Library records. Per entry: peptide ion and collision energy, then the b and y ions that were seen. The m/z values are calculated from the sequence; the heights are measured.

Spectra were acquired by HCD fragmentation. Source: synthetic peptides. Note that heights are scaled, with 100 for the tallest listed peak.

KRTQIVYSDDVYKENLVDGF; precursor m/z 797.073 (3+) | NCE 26
166.09 91 y1
223.11 68 y2
338.13 38 y3
363.73 12 b6²⁺
437.20 6 y4
445.27 12 b7²⁺
488.78 6 b8²⁺
546.30 21 b9²⁺
603.81 50 b10²⁺
627.39 9 b5
653.34 35 b11²⁺
726.46 24 b6
734.88 18 b12²⁺
798.92 6 b13²⁺
863.44 15 b14²⁺
889.53 18 b7
920.47 47 b15²⁺
921.47 24 y8
977.01 82 b16²⁺
1026.54 100 b17²⁺
1084.06 50 b18²⁺
1084.53 65 y9
1091.58 9 b9
1112.57 29 b19²⁺
1131.06 6 y19²⁺
1206.61 15 b10
1305.68 9 b11

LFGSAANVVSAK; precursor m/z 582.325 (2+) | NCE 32
147.11 5 y1
218.15 4 y2
261.16 34 b2
305.18 22 y3
318.18 10 b3
404.25 20 y4
503.32 6 y5
525.78 3 y11²⁺
617.36 12 y6
688.40 20 y7
759.44 17 y8
846.47 14 y9
903.49 100 y10
1050.56 14 y11

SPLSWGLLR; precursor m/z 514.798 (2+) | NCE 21
175.12 9 y1
185.09 32 b2
288.20 6 y2
298.18 42 b3
322.70 3 y5²⁺
385.21 33 b4
401.29 5 y3
422.76 15 y7²⁺
458.31 52 y4
471.28 61 y8²⁺
571.29 9 b5
644.39 63 y5
731.42 100 y6
741.39 4 b7
844.50 45 y7
854.48 5 b8

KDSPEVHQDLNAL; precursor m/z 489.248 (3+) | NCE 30
132.10 52 y1
203.14 18 y2
244.13 7 b2
331.16 5 b3
397.20 2 b7²⁺
428.21 1 b4
461.22 6 b8²⁺
518.74 100 b9²⁺
557.26 4 b5
575.28 46 b10²⁺
632.30 74 b11²⁺
656.33 7 b6
667.82 40 b12²⁺
793.38 8 b7
921.44 2 b8
1036.47 2 b9

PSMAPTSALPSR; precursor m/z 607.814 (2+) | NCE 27
185.09 14 b2
316.13 25 b3
359.20 5 y3
387.17 36 b4
414.73 11 y8²⁺
450.25 3 y9²⁺
472.29 3 y4
484.22 2 b5
543.32 3 y5
630.36 4 y6
731.40 4 y7
828.46 100 y8
856.42 2 b9
899.49 20 y9
1030.54 14 y10
1117.57 12 y11

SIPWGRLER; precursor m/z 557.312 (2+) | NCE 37
175.12 29 y1
201.12 8 b2
304.16 2 y2
315.69 1 y5²⁺
408.73 2 y6²⁺
417.25 4 y3
457.25 100 y7²⁺
513.80 5 y8²⁺
630.37 4 y5
697.38 2 b6
816.45 4 y6
913.50 17 y7
939.50 6 b8

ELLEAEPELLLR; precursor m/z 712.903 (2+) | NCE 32
175.12 8 y1
243.13 76 b2
288.20 5 y2
356.22 10 b3
370.74 7 y6²⁺
401.29 5 y3
485.26 4 b4
514.37 10 y4
556.30 3 b5
643.41 3 y5
740.47 100 y6
869.51 29 y7
940.55 56 y8
1069.59 40 y9
1182.67 18 y10

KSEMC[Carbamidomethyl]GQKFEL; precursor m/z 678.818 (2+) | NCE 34
132.10 24 y1
216.13 31 b2
261.14 14 y2
345.18 28 b3
408.21 10 y3
475.22 7 b8²⁺
476.22 31 b4
536.31 52 y4
548.75 83 b9²⁺
613.27 72 b10²⁺
636.25 34 b5
693.27 28 b6
721.39 14 y6
821.33 100 b7
949.42 62 b8
1012.46 10 y8
1096.49 10 b9
1141.50 7 y9
1228.53 17 y10

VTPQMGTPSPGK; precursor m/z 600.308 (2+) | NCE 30
201.12 8 b2
301.19 12 y3
451.72 2 y9²⁺
485.27 10 y5
500.25 100 y10²⁺
550.77 5 y11²⁺
586.32 2 y6
643.34 12 y7
774.38 25 y8
902.44 5 y9
999.49 20 y10

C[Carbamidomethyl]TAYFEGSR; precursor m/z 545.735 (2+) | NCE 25
175.12 3 y1
262.09 41 b2
262.15 1 y2
319.17 16 y3
333.12 35 b3
379.68 4 y6²⁺
448.22 22 y4
496.19 8 b4
595.28 59 y5
643.25 3 b5
758.35 65 y6
829.38 100 y7
930.43 13 y8

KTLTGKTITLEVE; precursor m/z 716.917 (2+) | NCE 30
148.06 57 y1
230.15 16 b2
247.13 100 y2
343.23 15 b3
376.17 12 y3
444.28 20 b4
472.79 16 b9²⁺
489.26 5 y4
501.30 16 b5
529.33 15 b10²⁺
590.30 5 y5
593.86 84 b11²⁺
602.35 6 y11²⁺
629.40 59 b6
643.39 78 b12²⁺
652.87 5 y12²⁺
730.45 10 b7
843.53 22 b8
944.58 22 b9
989.55 10 y9
1057.66 40 b10
1090.60 9 y10
1186.70 57 b11
1203.68 13 y11
1285.77 8 b12
1304.73 10 y12

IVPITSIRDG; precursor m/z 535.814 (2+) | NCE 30
213.16 12 b2
429.74 100 y8²⁺
460.25 2 y4
479.27 2 y9²⁺
547.28 7 y5
648.33 51 y6
761.42 9 y7
858.47 43 y8

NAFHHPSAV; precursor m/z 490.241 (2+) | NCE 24
118.09 9 y1
186.09 38 b2
189.12 16 y2
276.16 4 y3
324.17 2 y6²⁺
333.16 19 b3
373.21 75 y4
396.18 63 b7²⁺
397.70 31 y7²⁺
431.70 100 b8²⁺
433.22 29 y8²⁺
470.21 15 b4
510.27 16 y5
607.27 73 b5
647.33 45 y6
704.33 3 b6
791.36 13 b7
794.39 73 y7
862.40 10 b8
865.43 6 y8

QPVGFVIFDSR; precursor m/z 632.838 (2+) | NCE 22
175.12 1 y1
226.12 2 b2
262.15 39 y2
325.19 5 b3
377.18 14 y3
442.24 2 y7²⁺
520.28 11 y9²⁺
524.25 55 y4
568.81 4 y10²⁺
628.35 2 b6
637.33 100 y5
736.40 89 y6
883.47 10 y7
940.49 25 y8
1003.52 8 b9
1039.56 9 y9